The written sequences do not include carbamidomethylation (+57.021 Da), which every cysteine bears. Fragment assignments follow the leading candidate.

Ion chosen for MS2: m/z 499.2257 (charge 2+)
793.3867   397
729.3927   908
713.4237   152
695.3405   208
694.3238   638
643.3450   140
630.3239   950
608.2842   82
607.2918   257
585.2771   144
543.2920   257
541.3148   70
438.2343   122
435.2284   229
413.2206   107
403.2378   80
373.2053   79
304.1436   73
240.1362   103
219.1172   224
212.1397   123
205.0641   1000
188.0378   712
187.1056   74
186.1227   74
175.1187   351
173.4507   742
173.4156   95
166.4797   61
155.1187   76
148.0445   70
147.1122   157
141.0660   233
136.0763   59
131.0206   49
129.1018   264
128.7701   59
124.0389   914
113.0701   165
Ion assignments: 175.1187: y1 +R, 403.2378: y3 +ID, 607.2918: y5 +GM(ox), 304.1436: y5(2+), 694.3238: y6 +S, 793.3867: y7 +V, 205.0641: b2 +GM(ox), 543.2920: y5-CH4SO, 630.3239: y6-CH4SO, 729.3927: y7-CH4SO, 141.0660: b2-CH4SO, 240.1362: b3-CH4SO
Likeliest peptide: GM(ox)VSGM(ox)IDR (confidence 99%)
Modified residues: oxidation on M2 and oxidation on M6; Backbone bonds with an ion: 5 of 8; Source protein: Elongation factor G (fusA, Q8R602); Protein's organism: Fusobacterium nucleatum; Order not shown by the fragments: G1-M2, G5-M6, I7-D8

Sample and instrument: Organism(s): Fusobacterium nucleatum subsp. nucleatum ATCC 23726. Sample conditions: strain: ATCC 23726. Digestion: trypsin. The spectra come from Orbitrap Fusion, and fragmentation was by HCD.